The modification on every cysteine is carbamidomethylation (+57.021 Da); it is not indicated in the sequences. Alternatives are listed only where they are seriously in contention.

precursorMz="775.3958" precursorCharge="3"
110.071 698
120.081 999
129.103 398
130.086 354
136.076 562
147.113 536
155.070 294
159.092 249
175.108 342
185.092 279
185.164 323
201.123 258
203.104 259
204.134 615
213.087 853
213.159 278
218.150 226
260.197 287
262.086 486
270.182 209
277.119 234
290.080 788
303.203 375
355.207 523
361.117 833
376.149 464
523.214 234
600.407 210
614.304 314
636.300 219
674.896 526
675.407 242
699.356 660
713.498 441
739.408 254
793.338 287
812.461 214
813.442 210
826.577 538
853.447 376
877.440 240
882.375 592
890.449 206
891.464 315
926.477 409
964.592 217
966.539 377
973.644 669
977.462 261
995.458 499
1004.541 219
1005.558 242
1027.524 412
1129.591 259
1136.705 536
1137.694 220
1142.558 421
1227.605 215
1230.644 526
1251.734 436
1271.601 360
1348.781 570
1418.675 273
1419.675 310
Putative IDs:
1. ECHGLVDALVTYINHALDVGK, probability 0.99
Chemical formula: C102H162N28O32S | Theoretical neutral mass: 2323.1631 Da | Precursor mass error: +1.1 ppm | Share of listed intensity explained: 34% | Bond coverage: 11 of 20 | Protein: Plakophilin-3 (PKP3, Q08DQ0) | Protein positions: 495-515 | Organism: Bos taurus | Observed mass: 2323.166 Da | Stretches of unproven order: E1-C2, H3-A8, H15-D18
Ions assigned:
110.071 → Imm-H
129.103 → y1-H2O
130.086 → y1-NH3
136.076 → Imm-Y
147.113 → y1
204.134 → y2
262.086 → a2
270.182 → internal GLV
290.080 → b2
303.203 → y3
739.408 → y7
793.338 → b7-H2O
853.447 → y8
882.375 → b8
966.539 → y9
977.462 → b9-H2O
995.458 → b9
1129.591 → y10
1230.644 → y11

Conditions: Origin (species): Bos taurus. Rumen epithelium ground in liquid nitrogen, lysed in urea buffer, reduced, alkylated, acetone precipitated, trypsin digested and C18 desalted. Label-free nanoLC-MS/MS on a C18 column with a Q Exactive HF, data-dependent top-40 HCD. Recorded for this sample: strain: Holstein; material: rumen epithelium. The protein sample was treated with trypsin for digestion. Acquisition details: instrument Q Exactive HF, fragmentation HCD.